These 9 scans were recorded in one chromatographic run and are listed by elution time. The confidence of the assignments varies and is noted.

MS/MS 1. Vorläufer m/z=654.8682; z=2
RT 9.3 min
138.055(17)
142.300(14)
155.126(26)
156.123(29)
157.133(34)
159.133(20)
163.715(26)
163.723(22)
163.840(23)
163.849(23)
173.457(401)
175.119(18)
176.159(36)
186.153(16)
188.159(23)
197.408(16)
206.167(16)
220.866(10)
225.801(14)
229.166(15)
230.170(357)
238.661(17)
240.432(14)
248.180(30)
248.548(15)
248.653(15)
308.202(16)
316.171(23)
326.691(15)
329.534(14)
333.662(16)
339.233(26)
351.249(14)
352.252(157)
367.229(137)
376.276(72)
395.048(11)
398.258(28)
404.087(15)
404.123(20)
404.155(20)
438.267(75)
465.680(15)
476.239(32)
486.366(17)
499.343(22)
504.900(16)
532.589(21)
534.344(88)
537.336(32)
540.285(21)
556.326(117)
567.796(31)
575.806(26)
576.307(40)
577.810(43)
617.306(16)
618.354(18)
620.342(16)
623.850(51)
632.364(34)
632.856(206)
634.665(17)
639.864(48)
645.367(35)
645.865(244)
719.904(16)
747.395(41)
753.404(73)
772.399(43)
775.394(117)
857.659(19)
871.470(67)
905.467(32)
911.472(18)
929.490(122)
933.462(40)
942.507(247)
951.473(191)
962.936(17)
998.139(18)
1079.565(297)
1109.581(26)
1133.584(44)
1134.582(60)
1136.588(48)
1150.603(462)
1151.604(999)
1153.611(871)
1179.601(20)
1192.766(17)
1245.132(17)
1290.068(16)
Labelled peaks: y1 +K[TMT6plex] (376.276), y3 +GT (534.344), y5 +SE[Cation:Na] (772.399), y6 +V (871.470), y7 +A (942.507), b1 +[TMT6plex]-H (367.229), b2 +A (438.267), b3 +V (537.336), b5 +SE[Cation:Na] (775.394), b7 +GT (933.462), a1 (339.233), a5 (747.395), a7 (905.467), parent-18(2+) (645.865), whole tag (230.170)
Sequences that fit:
#1 [TMT6plex]-HAVSEGTK[TMT6plex] plus a sodium ion in place of a proton (+21.982 Da), site not determined | 0.90

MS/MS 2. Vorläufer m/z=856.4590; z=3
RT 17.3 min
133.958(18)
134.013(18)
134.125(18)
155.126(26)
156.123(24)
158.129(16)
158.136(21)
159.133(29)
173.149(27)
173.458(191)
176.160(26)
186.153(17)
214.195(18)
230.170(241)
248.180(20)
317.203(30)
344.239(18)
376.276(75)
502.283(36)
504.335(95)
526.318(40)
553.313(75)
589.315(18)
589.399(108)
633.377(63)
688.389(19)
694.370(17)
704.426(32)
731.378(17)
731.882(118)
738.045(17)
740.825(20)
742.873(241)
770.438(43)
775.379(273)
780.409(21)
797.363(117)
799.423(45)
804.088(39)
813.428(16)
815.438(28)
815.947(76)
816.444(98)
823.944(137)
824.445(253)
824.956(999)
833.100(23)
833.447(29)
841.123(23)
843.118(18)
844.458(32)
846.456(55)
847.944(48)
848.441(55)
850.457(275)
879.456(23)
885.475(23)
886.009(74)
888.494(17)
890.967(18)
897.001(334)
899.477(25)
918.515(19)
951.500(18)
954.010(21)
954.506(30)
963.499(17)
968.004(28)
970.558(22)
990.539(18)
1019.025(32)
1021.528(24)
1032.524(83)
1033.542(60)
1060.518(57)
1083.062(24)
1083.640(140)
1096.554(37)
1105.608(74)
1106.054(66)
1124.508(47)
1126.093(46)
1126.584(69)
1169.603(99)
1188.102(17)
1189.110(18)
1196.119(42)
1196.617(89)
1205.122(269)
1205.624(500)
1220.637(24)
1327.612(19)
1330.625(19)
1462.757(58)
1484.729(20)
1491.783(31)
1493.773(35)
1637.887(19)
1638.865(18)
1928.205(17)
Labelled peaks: y1 +K[TMT6plex] (376.276), y2 +Q (504.335), y3 +E (633.377), y4 +H (770.438), y6 +LS (970.558), y7 +L (1083.640), y8 +D[Cation:Na] (1220.637), y11(2+) +SK[TMT6plex]Q (897.001), y12(2+) +D (954.506), y14(2+) +SA (1033.542), y16(2+) +GQ (1126.093), b1 +[TMT6plex]-S (317.203), b3 +GQ (502.283), b4 +S (589.315), b6 +AD (775.379), b10 (1484.729), b10(2+) (742.873), b11(2+) +L (799.423), b13(2+) +LS (899.477), b14(2+) +H (968.004), b15(2+) +E (1032.524), b16(2+) +Q (1096.554), y11-17(2+) (888.494), b13-17(2+) (890.967), parent-18(3+) (850.457), whole tag (230.170)
Sequences that fit:
#1 [TMT6plex]-SGQSADSK[TMT6plex]QDLLSHEQK[TMT6plex] plus a sodium ion in place of a proton (+21.982 Da), site not determined | 0.90
Protein: Semenogelin-2 (SEMG2, Q02383)

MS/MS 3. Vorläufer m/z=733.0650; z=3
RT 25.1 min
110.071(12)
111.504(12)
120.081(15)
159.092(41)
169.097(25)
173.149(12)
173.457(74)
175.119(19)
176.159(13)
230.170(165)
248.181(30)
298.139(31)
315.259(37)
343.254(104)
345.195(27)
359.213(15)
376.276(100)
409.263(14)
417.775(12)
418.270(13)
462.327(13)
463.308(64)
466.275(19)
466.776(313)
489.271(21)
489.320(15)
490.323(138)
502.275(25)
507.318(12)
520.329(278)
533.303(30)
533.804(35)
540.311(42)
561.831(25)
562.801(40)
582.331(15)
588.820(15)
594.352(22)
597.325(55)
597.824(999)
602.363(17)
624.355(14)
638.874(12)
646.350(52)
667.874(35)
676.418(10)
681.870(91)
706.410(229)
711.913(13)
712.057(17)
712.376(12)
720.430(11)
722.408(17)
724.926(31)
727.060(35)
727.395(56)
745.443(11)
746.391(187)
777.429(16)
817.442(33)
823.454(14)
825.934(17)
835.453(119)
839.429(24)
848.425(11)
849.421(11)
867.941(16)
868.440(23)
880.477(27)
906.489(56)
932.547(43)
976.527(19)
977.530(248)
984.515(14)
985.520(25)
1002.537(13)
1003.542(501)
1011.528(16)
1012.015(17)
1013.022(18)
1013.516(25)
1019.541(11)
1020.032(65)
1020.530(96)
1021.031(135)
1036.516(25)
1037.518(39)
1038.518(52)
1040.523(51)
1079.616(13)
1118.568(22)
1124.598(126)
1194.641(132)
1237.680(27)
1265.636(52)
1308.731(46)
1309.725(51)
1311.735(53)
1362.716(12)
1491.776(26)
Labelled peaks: y1 +K[TMT6plex] (376.276), y2 +S (463.308), y3 +G (520.329), y4 +W (706.410), y5 +E (835.453), y6 +A (906.489), y7 +P (1003.542), y7(2+) (502.275), y8 +D (1118.568), y9 +F (1265.636), b1 +[TMT6plex]-E (359.213), b3(2+) +K[TMT6plex]T (409.263), b4 +N[Deamidated] (932.547), b4(2+) (466.776), b5 +F (1079.616), b5(2+) (540.311), b6 +D (1194.641), b6(2+) (597.824), b7(2+) +P (646.350), b8(2+) +A (681.870), b9 +E (1491.776), b9(2+) (746.391), b10(2+) +W (839.429), b11(2+) +G (867.941), y4-17(2+) (345.195), y5-18 (817.442), b6-18(2+) (588.820), parent-18(3+) (727.060), parent-17(3+) (727.395), int. PA (169.097), int. PAE (298.139), F immonium (120.081), W immonium (159.092), whole tag (230.170), b11(2+) M+1 (868.440)
Sequences that fit:
#1 [TMT6plex]-EK[TMT6plex]TN[Deamidated]FDPAEWGSK[TMT6plex] | 0.99
Matched intensity: 63% | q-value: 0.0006 | Protein: Sperm surface protein Sp17 (SPA17, Q15506)

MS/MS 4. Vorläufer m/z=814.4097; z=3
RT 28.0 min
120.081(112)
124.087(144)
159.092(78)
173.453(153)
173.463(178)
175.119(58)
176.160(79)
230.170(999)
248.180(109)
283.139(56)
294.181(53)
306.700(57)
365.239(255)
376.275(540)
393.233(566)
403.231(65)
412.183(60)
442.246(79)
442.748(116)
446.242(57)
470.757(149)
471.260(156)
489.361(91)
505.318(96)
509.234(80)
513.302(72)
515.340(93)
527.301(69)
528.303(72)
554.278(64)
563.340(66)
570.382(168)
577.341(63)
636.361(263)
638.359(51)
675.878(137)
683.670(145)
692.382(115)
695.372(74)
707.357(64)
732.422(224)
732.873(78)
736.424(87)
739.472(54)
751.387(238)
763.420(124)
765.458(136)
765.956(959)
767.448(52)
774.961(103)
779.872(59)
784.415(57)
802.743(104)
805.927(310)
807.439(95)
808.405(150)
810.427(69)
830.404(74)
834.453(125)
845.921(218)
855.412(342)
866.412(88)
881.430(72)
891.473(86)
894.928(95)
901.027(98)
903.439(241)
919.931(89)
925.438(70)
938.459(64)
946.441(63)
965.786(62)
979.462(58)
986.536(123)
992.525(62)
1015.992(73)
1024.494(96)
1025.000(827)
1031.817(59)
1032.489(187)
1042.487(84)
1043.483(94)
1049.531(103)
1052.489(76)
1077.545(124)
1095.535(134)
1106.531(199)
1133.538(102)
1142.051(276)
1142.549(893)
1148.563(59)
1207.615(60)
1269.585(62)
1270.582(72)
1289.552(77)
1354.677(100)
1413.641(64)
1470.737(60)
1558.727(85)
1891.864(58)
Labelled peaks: nothing assigned
Sequences that fit: no peptide assigned

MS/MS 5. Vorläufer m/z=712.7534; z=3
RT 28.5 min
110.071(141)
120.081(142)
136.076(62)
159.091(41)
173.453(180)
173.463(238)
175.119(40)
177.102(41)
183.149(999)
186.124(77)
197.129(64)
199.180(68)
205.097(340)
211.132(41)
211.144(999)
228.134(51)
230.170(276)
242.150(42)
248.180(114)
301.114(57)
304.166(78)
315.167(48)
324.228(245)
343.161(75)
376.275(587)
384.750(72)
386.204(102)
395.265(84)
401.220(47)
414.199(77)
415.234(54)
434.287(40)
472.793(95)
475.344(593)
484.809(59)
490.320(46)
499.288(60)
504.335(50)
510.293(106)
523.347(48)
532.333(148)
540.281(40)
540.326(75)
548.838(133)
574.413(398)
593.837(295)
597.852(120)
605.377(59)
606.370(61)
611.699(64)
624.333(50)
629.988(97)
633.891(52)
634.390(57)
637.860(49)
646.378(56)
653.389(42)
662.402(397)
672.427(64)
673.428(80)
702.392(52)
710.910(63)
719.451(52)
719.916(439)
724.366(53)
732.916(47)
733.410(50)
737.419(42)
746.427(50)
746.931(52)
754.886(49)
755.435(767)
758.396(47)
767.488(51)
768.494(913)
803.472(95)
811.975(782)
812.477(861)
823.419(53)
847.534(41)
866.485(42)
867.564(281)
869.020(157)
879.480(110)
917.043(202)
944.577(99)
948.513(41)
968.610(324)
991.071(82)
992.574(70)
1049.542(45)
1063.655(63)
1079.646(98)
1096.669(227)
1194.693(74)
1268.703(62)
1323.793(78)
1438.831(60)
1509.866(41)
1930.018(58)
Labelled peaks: y1 +K[TMT6plex] (376.275), y2 +V (475.344), y3 +V (574.413), y5 +GH (768.494), y5(2+) (384.750), y6 +V (867.564), y6(2+) (434.287), y7 +T (968.610), y7(2+) (484.809), y8 +Q (1096.669), y8(2+) (548.838), y9(2+) +I (605.377), y10(2+) +G (633.891), y11 +G (1323.793), y11(2+) (662.402), y12 +D (1438.831), y12(2+) (719.916), y13 +A (1509.866), y13(2+) (755.435), y14(2+) +I (811.975), y16(2+) +PI (917.043), y16(3+) (611.699), b2 +FG (205.097), b3 +V (304.166), b4 +P (401.220), y8-17 (1079.646), y8-17(2+) (540.326), y12-18(2+) (710.910), y13-18(2+) (746.427), a2 (177.102), int. PI-28 (183.149), int. VP (197.129), int. PI (211.144), int. GGI (228.134), int. IQ (242.150), int. ADGG (301.114), int. PII (324.228), int. DGGI (343.161), int. QTVG (386.204), int. PIIA (395.265), int. PIIAD (510.293), H immonium (110.071), F immonium (120.081), whole tag (230.170), y10(2+) M+1 (634.390), y13-18(2+) M+1 (746.931), y14(2+) M+1 (812.477)
Sequences that fit:
#1 FGVPIIADGGIQTVGHVVK[TMT6plex] | 0.99
Matched intensity: 75% | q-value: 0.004 | Protein: Inosine-5'-monophosphate dehydrogenase 1 (IMPDH1, P20839)

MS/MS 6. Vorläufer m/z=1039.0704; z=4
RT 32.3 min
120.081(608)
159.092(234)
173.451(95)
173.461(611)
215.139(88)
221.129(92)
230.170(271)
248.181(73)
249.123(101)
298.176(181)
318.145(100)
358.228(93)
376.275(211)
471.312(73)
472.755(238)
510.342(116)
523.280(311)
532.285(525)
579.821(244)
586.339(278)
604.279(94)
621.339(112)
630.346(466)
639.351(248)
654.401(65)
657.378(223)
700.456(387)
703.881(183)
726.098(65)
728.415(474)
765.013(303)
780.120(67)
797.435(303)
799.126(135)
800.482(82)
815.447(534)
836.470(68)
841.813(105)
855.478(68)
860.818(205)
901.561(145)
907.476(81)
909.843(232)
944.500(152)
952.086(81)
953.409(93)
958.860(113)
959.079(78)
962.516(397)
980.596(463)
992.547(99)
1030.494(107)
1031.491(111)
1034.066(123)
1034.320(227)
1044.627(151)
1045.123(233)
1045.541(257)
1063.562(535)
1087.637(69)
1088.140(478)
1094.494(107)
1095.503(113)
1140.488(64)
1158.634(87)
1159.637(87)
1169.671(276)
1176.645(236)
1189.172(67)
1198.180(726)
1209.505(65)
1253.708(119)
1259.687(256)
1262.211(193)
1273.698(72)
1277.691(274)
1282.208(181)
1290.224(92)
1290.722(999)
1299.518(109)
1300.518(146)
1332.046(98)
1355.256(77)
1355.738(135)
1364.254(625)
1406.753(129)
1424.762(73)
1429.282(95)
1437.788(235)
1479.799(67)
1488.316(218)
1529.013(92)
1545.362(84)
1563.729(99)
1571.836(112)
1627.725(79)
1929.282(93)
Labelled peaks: y1 +K[TMT6plex] (376.275), y4 +PNI (700.456), y7 +K[TMT6plex]NK[TMT6plex] (1529.013), y7(2+) (765.013), y7(3+) (510.342), y10(2+) +GTD (901.561), y11(2+) +T (952.086), y12(2+) +G (980.596), y13(2+) +Q (1044.627), y14(2+) +S (1088.140), y15(2+) +Y (1169.671), y15(3+) (780.120), y16(2+) +G (1198.180), y16(3+) (799.126), y17(2+) +Q (1262.211), y17(3+) (841.813), y18(2+) +G (1290.722), y18(3+) (860.818), y19(2+) +F (1364.254), y19(3+) (909.843), y20(2+) +F (1437.788), y20(3+) (958.860), y21(2+) +T (1488.316), y21(3+) (992.547), b1 +[TMT6plex]-Q (358.228), b2 +I (471.312), b3 +D (586.339), b4 +A (657.378), b5 +A (728.415), b6 +S (815.447), b7 +F (962.516), b8 +T (1063.562), b9 +L (1176.645), b10 +T (1277.691), b11 +F (1424.762), b12 +F (1571.836), y16-18(2+) (1189.172), y17-17(2+) (1253.708), y18-17(2+) (1282.208), y19-18(2+) (1355.256), y19-17(2+) (1355.738), y20-17(2+) (1429.282), y21-17(2+) (1479.799), b6-18 (797.435), b7-18 (944.500), b8-18 (1045.541), b9-18 (1158.634), b10-18 (1259.687), b11-18 (1406.753), parent-18(4+) (1034.066), parent-17(4+) (1034.320), int. TL (215.139), int. FT-28 (221.129), int. FT (249.123), F immonium (120.081), whole tag (230.170), y13(2+) M+1 (1045.123), b9-18 M+1 (1159.637)
Sequences that fit:
#1 [TMT6plex]-QIDAASFTLTFFGQGYSQGTGTDK[TMT6plex]NK[TMT6plex]PNIK[TMT6plex] picked at isotope +2 | 0.99
Matched intensity: 70% | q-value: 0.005 | Protein: Saccharopine dehydrogenase-like oxidoreductase (SCCPDH, Q8NBX0)

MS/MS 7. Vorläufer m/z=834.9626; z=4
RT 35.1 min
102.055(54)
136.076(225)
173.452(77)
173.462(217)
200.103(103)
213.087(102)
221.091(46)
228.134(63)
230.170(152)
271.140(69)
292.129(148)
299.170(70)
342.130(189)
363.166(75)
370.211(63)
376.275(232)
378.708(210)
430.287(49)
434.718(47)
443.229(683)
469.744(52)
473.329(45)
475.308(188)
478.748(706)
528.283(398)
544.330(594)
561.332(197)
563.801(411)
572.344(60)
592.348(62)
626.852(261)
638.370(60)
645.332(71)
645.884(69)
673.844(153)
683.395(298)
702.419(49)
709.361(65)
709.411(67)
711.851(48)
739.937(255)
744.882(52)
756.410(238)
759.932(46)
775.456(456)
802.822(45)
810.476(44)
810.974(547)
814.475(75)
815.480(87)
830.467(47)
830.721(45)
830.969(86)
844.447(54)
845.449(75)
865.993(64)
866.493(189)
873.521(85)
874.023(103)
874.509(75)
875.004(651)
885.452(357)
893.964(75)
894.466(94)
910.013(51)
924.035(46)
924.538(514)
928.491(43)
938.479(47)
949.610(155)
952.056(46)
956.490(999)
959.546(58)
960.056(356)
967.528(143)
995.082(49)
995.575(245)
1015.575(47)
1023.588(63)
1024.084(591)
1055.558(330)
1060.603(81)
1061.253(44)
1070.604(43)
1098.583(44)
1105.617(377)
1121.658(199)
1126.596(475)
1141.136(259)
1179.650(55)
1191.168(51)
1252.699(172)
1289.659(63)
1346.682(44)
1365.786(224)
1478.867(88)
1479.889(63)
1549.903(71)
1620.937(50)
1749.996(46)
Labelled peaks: y1 +K[TMT6plex] (376.275), y3 +SE (592.348), y4 +K[TMT6plex] (949.610), y4(2+) (475.308), y6 +GD (1121.658), y6(2+) (561.332), y7 +M (1252.699), y7(2+) (626.852), y8 +L (1365.786), y8(2+) (683.395), y9 +I (1478.867), y9(2+) (739.937), y10 +A (1549.903), y10(2+) (775.456), y11 +A (1620.937), y11(2+) (810.974), y12(2+) +Q (875.004), y13(2+) +V (924.538), y14(2+) +A (960.056), y15(2+) +A (995.575), y16(2+) +G (1024.084), y17(2+) +Y (1105.617), y18(2+) +A (1141.136), b2 +[TMT6plex]-SI (430.287), b3 +N (544.330), b5 +PD (756.410), b6 +E (885.452), b7 +A (956.490), b8 +V (1055.558), b9 +A (1126.596), b10 +Y (1289.659), b11 +G (1346.682), y12-18(2+) (865.993), y12-17(2+) (866.493), y16-17(2+) (1015.575), b7-18 (938.479), a7 (928.491), int. QA (200.103), int. PD (213.087), int. YG (221.091), int. IN (228.134), int. QAA (271.140), int. AYG (292.129), int. AVQ (299.170), int. PDE (342.130), int. AYGA (363.166), int. AAVQ (370.211), E immonium (102.055), Y immonium (136.076), whole tag (230.170)
Sequences that fit:
#1 [TMT6plex]-SINPDEAVAYGAAVQAAILMGDK[TMT6plex]SEK[TMT6plex] picked at isotope +1 | 0.99
Matched intensity: 68% | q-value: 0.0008 | Protein: Heat shock 70 kDa protein 1-like (HSPA1L, P34931)

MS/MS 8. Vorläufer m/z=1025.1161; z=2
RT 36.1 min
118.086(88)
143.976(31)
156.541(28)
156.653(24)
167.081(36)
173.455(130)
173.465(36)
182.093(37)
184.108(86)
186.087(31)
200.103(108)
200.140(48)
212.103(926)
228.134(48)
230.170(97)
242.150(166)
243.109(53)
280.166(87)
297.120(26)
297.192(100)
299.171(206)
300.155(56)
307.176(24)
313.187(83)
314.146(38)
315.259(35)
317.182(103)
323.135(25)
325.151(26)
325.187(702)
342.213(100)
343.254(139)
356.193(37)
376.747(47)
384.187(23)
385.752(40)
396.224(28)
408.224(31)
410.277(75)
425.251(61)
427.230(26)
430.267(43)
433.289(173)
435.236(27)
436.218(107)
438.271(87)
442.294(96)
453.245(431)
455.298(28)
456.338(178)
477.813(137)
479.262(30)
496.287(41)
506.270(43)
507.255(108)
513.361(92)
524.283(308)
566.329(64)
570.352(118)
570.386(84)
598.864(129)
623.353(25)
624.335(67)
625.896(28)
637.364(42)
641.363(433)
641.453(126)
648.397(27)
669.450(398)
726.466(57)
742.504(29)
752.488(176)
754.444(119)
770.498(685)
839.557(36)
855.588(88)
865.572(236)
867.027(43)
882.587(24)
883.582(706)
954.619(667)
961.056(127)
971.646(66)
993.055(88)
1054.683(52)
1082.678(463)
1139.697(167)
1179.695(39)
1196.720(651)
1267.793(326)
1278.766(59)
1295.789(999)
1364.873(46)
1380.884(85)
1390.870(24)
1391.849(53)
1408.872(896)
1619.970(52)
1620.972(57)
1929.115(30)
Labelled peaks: y1 +V (118.086), y3 +QA (317.182), y4 +I (430.267), y6 +PN (641.363), y7 +L (754.444), b1 +[TMT6plex]-L (343.254), b2 +L (456.338), b3 +G (513.361), b4 +G (570.386), b5 +V (669.450), b6 +T (770.498), b7 +I (883.582), b8 +A (954.619), b9 +Q (1082.678), b10 +G (1139.697), b11 +G (1196.720), b12 +V (1295.789), b13 +L (1408.872), b15 +PN (1619.970), y3-18 (299.171), y3-17 (300.155), y6-17 (624.335), b6-18 (752.488), b7-18 (865.572), b11-17 (1179.695), b12-17 (1278.766), b13-18 (1390.870), b13-17 (1391.849), a1 (315.259), a5 (641.453), a6 (742.504), a7 (855.588), a9 (1054.683), a12 (1267.793), a13 (1380.884), int. PN-28 (184.108), int. QG (186.087), int. AQ (200.103), int. NI-28 (200.140), int. PN (212.103), int. NI (228.134), int. IQ (242.150), int. QGG (243.109), int. IAQ (313.187), int. AQGG (314.146), int. LPN (325.187), int. NIQ (356.193), int. NIQA (427.230), int. LPNI (438.271), int. PNIQ (453.245), int. PNIQA (524.283), whole tag (230.170), b15 M+1 (1620.972)
Sequences that fit:
#1 [TMT6plex]-LLGGVTIAQGGVLPNIQAV | 0.99
Matched intensity: 81% | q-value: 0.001

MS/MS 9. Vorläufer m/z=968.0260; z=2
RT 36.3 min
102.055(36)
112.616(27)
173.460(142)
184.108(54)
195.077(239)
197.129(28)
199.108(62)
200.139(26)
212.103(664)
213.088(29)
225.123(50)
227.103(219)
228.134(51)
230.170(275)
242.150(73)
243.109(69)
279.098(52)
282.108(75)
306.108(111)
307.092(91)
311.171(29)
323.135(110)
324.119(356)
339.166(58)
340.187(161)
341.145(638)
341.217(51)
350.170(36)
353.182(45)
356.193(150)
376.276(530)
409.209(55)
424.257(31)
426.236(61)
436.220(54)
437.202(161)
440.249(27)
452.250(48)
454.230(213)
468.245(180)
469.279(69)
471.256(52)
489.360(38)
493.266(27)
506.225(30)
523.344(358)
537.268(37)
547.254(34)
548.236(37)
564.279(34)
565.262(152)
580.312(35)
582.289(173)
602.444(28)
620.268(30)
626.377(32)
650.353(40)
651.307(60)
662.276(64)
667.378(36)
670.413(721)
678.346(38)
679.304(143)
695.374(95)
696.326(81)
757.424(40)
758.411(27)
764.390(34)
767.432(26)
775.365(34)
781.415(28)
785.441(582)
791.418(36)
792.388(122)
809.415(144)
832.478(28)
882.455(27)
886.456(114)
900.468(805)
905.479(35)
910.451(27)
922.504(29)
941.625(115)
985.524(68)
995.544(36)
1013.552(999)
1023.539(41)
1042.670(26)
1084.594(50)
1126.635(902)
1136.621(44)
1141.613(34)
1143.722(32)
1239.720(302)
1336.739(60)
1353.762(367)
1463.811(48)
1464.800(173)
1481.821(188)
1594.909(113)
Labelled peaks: y1 +K[TMT6plex] (376.276), y2 +F (523.344), y3 +F (670.413), y4 +D (785.441), y5 +D (900.468), y6 +L (1013.552), y7 +L (1126.635), y8 +L (1239.720), y9 +N (1353.762), y10 +Q (1481.821), y11 +L (1594.909), b2 +NP (212.103), b3 +E (341.145), b4 +L (454.230), b5 +Q (582.289), b6 +N (696.326), b7 +L (809.415), b8 +L (922.504), y4-18 (767.432), y5-18 (882.455), y6-18 (995.544), y9-17 (1336.739), y10-18 (1463.811), y10-17 (1464.800), b2-17 (195.077), b3-18 (323.135), b3-17 (324.119), b4-18 (436.220), b4-17 (437.202), b5-18 (564.279), b5-17 (565.262), b6-17 (679.304), b7-17 (792.388), b8-17 (905.479), a2 (184.108), a4 (426.236), a7 (781.415), int. PE-28 (199.108), int. NL-28 (200.139), int. PE (227.103), int. NL (228.134), int. LQ (242.150), int. QN (243.109), int. PEL (340.187), int. NLL (341.217), int. LQN (356.193), int. PELQ (468.245), int. LQNL (469.279), int. PELQNL (695.374), E immonium (102.055), whole tag (230.170)
Sequences that fit:
#1 NPELQNLLLDDFFK[TMT6plex] | 0.99
Matched intensity: 83% | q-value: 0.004 | Protein: 6-phosphogluconate dehydrogenase, decarboxylating (PGD, P52209)

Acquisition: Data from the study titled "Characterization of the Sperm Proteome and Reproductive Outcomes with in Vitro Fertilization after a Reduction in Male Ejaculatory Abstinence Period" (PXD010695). This one is from Homo sapiens. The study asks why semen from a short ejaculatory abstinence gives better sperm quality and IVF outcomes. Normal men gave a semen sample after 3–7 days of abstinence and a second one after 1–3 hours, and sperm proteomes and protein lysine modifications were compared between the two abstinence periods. Experimental condition: material: sperm from semen; clinical group: normal. Proteolytic enzyme: trypsin. Peptides were fragmented with HCD and the spectra were recorded on Orbitrap Fusion.